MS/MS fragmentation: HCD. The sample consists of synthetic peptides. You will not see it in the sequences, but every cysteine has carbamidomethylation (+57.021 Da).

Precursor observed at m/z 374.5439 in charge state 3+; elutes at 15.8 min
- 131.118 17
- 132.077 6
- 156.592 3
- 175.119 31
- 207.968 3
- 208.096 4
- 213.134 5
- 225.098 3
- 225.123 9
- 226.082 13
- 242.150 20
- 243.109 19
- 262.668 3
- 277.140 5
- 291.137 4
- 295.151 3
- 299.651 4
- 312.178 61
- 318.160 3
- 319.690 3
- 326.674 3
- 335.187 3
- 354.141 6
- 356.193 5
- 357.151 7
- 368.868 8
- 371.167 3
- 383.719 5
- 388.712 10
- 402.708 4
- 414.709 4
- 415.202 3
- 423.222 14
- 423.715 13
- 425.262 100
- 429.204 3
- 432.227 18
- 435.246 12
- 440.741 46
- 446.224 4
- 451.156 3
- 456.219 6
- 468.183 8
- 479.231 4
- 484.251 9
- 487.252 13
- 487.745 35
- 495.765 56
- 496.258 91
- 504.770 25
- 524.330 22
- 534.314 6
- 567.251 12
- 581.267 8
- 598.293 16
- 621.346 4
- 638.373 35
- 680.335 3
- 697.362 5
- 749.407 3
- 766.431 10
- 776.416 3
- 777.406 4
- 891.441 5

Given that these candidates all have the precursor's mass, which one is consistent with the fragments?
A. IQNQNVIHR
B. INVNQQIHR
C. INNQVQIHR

IQNQNVIHR, listed as A. Compare the matched b and y ions: 18 for A, 7 for B and 7 for C.

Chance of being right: 99%
What each peak is: {"y1": 175.119, "y2": 312.178, "y2²⁺": 156.592, "y3": 425.262, "y3²⁺": 213.134, "y4": 524.330, "y4²⁺": 262.668, "y5": 638.373, "y5²⁺": 319.690, "y6": 766.431, "y6²⁺": 383.719, "y7²⁺": 440.741, "y8²⁺": 504.770, "b2": 242.150, "b3": 356.193, "b4": 484.251, "b5": 598.293, "b6": 697.362, "y2-NH3": 295.151, "y5-NH3": 621.346, "y6-NH3": 749.407, "y7-NH3²⁺": 432.227, "y8-NH3²⁺": 496.258, "b2-NH3": 225.123, "b5-NH3": 581.267, "b6-NH3": 680.335, "prec-NH3³⁺": 368.868, "internal-QN": 243.109, "internal-NQN": 357.151, "internal-QNQ": 371.167, "internal-NQNV": 456.219}